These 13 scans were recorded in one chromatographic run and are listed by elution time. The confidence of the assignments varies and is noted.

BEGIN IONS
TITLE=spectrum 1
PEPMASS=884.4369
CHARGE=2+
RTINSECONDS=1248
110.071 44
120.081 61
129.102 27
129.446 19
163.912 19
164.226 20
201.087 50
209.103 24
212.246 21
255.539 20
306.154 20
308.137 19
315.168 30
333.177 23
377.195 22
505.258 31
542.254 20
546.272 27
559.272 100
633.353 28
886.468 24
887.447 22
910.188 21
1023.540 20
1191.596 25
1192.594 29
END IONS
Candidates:
1. AEFTGAPAHAGAKPEEGK 90%
Peaks accounted for: y5 at 559.272 | imm. F at 120.081 | b2 at 201.087 | imm. H at 110.071 | y3-H2O at 315.168 | b13-NH3 at 1192.594 | y1-H2O at 129.102 | y12 at 1191.596 | int AH at 209.103 | y9 at 886.468 | y3 at 333.177 | int APAH at 377.195 | y5-NH3 at 542.254 | y10 at 1023.540 | int PAH at 306.154

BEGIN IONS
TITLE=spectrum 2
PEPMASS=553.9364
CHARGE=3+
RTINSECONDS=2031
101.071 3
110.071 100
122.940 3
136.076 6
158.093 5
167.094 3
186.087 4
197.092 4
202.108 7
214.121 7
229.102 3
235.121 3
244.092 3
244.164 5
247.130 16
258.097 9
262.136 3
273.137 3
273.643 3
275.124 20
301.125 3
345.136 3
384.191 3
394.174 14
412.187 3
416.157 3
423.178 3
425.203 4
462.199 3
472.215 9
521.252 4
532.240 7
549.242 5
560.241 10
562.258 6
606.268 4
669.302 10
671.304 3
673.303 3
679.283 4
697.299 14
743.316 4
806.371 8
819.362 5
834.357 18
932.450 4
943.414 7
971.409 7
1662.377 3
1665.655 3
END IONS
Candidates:
1. VNASQEVIEQHYDK 90%
Peaks accounted for: imm. H at 110.071 | b2 at 214.121 | y4 at 562.258 | imm. Y at 136.076 | y6 at 819.362 | b2-NH3 at 197.092 | y3 at 425.203 | y7 at 932.450 | imm. Q at 101.071 | y5-NH3 at 673.303 | int HYD at 416.157 | y2 at 262.136

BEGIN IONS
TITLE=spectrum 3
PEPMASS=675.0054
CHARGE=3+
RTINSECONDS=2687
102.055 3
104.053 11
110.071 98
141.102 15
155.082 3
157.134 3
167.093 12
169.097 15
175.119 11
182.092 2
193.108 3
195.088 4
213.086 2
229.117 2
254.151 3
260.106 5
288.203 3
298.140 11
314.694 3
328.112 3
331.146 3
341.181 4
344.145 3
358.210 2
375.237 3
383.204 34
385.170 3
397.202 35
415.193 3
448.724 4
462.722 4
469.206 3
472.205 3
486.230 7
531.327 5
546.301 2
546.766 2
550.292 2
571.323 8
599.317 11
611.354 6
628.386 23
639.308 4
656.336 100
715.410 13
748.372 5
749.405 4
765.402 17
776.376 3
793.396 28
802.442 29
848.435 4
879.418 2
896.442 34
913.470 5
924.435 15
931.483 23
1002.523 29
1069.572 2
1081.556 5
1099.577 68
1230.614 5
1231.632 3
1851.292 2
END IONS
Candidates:
1. REEAIGHMPAESSPGVSIR 99%
Peaks accounted for: b6 at 656.336 | imm. H at 110.071 | y11 at 1099.577 | b7²⁺ at 397.202 | a8 at 896.442 | y10 at 1002.523 | y8 at 802.442 | b7 at 793.396 | y9 at 931.483 | a7 at 765.402 | int PA-CO at 141.102 | int PA at 169.097 | b8 at 924.435 | y7 at 715.410 | int GH-CO at 167.093 | y1 at 175.119 | b5 at 599.317 | imm. M at 104.053 | int PAE at 298.140 | a5 at 571.323 | b4 at 486.230 | y6-NH3 at 611.354 | y12 at 1230.614 | y9-H2O at 913.470 | y11-H2O at 1081.556 | y5 at 531.327 | b8²⁺ at 462.722 | b6-NH3 at 639.308 | int GH at 195.088 | int SPGV at 341.181 | y6²⁺ at 314.694 | b3 at 415.193 | int PAESS at 472.205 | int PAES at 385.170 | b7-NH3 at 776.376 | imm. E at 102.055 | y2 at 288.203 | int PGV at 254.151 | b4-NH3 at 469.206 | int PG at 155.082 | y3 at 375.237 | y7²⁺ at 358.210 | y11²⁺ at 550.292 | b10²⁺ at 546.766

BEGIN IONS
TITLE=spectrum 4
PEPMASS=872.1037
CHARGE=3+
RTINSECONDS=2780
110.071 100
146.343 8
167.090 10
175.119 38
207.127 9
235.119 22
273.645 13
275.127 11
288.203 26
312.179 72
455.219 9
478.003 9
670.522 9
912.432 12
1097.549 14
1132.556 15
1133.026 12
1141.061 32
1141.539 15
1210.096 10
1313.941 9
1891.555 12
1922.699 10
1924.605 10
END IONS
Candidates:
1. VPHSSGLLNEQVRPETELGSGDHR 60%
Peaks accounted for: imm. H at 110.071 | y2 at 312.179 | y1 at 175.119 | y21²⁺ at 1141.061 | int PH at 235.119 | y21-NH3²⁺ at 1132.556 | y20²⁺ at 1097.549 | y16²⁺ at 912.432

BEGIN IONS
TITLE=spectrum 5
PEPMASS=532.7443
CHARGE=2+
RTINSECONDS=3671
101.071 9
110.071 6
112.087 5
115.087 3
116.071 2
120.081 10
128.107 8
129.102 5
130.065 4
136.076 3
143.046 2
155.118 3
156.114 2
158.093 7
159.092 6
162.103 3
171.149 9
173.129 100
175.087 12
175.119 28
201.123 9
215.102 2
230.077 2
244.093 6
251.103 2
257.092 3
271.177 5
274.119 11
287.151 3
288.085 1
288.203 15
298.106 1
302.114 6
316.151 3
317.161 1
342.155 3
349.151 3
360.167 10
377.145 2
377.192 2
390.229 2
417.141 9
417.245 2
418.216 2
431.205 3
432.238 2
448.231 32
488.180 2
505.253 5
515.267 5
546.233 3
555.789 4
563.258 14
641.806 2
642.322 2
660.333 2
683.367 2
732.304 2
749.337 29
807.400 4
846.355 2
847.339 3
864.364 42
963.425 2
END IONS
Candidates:
1. TVDTEQESR 55%
Peaks accounted for: a2 at 173.129 | y7 at 864.364 | y6 at 749.337 | y1 at 175.119 | imm. Q at 101.071 | b2 at 201.123 | y1-NH3 at 158.093 | imm. R-NH3 at 112.087 | b5 at 546.233 | b3 at 316.151 | y7-NH3 at 847.339 | y8 at 963.425 | int VD at 215.102 | y7-H2O at 846.355 | y6-NH3 at 732.304

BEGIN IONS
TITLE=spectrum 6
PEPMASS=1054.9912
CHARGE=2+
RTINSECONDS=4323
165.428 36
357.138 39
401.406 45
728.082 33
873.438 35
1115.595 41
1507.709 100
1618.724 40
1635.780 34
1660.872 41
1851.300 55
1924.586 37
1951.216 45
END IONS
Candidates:
1. TGESVQGGYDEINEEIVNR 60%
Peaks accounted for: y13 at 1507.709 | y14-NH3 at 1618.724 | b4-H2O at 357.138 | y7 at 873.438 | y14 at 1635.780

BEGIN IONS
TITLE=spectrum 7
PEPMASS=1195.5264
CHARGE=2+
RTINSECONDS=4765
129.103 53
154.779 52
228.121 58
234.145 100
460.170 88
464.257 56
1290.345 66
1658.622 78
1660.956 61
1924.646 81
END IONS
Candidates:
1. DSAGEIAEDHFEEDNPAVVMSK 60%
Peaks accounted for: y2 at 234.145 | b5 at 460.170 | y4 at 464.257 | y1-H2O at 129.103

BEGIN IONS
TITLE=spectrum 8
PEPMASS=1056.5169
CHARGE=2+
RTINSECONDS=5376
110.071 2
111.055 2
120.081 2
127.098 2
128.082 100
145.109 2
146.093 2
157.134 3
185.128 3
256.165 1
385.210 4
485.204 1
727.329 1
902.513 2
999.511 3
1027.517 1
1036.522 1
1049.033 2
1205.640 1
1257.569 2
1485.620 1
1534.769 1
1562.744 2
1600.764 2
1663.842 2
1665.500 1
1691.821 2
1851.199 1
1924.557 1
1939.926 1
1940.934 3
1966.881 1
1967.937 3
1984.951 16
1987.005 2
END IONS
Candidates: unidentified

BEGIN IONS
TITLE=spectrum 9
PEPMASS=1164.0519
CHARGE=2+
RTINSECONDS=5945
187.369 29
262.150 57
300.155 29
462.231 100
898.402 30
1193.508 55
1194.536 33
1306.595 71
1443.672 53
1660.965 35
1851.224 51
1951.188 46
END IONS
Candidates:
1. EGLQLDVEHLTSAGNWDAESR 90%
Peaks accounted for: y4 at 462.231 | y12 at 1306.595 | y2 at 262.150 | y11 at 1193.508 | y13 at 1443.672 | b3 at 300.155

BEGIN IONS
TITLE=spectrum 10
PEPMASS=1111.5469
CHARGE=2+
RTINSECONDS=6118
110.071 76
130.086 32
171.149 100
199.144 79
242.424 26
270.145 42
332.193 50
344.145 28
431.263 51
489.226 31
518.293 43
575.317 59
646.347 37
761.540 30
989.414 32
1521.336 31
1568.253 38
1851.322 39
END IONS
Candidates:
1. VVSSLDDIEADDLGFAGSVGQK 90%
Peaks accounted for: a2 at 171.149 | b2 at 199.144 | y6 at 575.317 | y4 at 431.263 | y3 at 332.193 | y5 at 518.293 | y7 at 646.347 | y1-NH3 at 130.086 | int LDD at 344.145

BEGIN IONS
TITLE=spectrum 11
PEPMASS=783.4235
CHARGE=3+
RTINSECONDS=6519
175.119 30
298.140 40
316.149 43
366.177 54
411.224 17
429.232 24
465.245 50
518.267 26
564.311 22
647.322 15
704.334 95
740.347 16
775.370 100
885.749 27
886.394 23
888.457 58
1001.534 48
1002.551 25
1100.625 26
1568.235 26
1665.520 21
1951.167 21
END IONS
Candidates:
1. LDSIIGGGAPPGNVVLLAGESGAGAR 90%
Peaks accounted for: y9 at 775.370 | y8 at 704.334 | y10 at 888.457 | int PPGN at 366.177 | int PPGNV at 465.245 | y11 at 1001.534 | b3 at 316.149 | b3-H2O at 298.140 | y1 at 175.119 | y12 at 1100.625 | y6 at 518.267 | b4 at 429.232 | int PPGNVV at 564.311 | b4-H2O at 411.224 | y7 at 647.322

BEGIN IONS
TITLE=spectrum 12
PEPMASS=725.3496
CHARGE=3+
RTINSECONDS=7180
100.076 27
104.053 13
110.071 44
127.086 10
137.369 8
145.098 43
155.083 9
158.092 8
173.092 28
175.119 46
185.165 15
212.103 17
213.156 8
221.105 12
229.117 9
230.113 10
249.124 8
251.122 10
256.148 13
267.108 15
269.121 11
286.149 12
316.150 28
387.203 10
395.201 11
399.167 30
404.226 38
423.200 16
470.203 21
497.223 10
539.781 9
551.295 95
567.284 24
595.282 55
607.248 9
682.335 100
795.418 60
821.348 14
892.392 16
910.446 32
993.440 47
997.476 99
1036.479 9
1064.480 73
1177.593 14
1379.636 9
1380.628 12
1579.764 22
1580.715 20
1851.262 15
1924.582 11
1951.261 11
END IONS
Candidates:
1. ATGVEHPWDAISDLMFTQR 99%
Peaks accounted for: y5 at 682.335 | y8 at 997.476 | y4 at 551.295 | b10 at 1064.480 | y6 at 795.418 | b6 at 595.282 | b9 at 993.440 | y1 at 175.119 | imm. H at 110.071 | a2 at 145.098 | y3 at 404.226 | y7 at 910.446 | int PWD at 399.167 | int ISD at 316.150 | b2 at 173.092 | y13 at 1579.764 | int PWDA at 470.203 | b3-H2O at 212.103 | int GVEH at 423.200 | int EH at 267.108 | imm. M at 104.053 | b13 13C at 1380.628 | y2-NH3 at 286.149 | b9²⁺ at 497.223 | y3-NH3 at 387.203 | b3 at 230.113 | b13 at 1379.636 | b2-H2O at 155.083 | int VE at 229.117 | a10 at 1036.479 | y1-NH3 at 158.092 | int FT at 249.124

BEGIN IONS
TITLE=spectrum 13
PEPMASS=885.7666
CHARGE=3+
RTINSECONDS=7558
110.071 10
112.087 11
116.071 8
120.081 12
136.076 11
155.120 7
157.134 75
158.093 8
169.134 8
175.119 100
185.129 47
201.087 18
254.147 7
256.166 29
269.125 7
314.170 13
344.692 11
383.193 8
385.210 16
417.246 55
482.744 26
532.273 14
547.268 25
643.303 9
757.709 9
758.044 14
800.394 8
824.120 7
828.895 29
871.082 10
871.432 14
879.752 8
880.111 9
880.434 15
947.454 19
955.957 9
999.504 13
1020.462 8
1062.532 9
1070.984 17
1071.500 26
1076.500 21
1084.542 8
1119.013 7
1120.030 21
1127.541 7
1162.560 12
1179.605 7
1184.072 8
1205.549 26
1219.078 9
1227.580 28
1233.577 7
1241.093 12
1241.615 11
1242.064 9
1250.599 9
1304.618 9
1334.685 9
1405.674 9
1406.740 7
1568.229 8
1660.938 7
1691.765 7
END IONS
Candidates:
1. ALAELTERDYATVEEFERDLER 99%
Peaks accounted for: y1 at 175.119 | a2 at 157.134 | y3 at 417.246 | b2 at 185.129 | b3 at 256.166 | y13²⁺ at 828.895 | y20-NH3²⁺ at 1227.580 | y9-NH3 at 1205.549 | y7²⁺ at 482.744 | y8²⁺ at 547.268 | b19²⁺ at 1120.030 | y8-NH3 at 1076.500 | y7-NH3 at 947.454 | int AE at 201.087 | y17-NH3²⁺ at 1070.984 | b4 at 385.210 | y4 at 532.273 | int LAE at 314.170 | b9 at 999.504 | b21²⁺ at 1241.093 | imm. F at 120.081 | y5²⁺ at 344.692 | imm. Y at 136.076 | imm. R-NH3 at 112.087 | y10-NH3 at 1304.618 | y15-NH3²⁺ at 955.957 | y11-NH3 at 1405.674 | y1-NH3 at 158.093 | y6-NH3 at 800.394 | y16-NH3²⁺ at 1020.462 | y18-NH3²⁺ at 1127.541

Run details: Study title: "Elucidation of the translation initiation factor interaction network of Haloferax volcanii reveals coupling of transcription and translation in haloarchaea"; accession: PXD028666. The sample was taken from Haloferax volcanii. The sample: material: cytoplasmic extract, nickel affinity eluate; extract: His6-tag co-affinity isolation, tryptic digest. Protease: trypsin. Acquisition: HCD on LTQ Orbitrap Velos.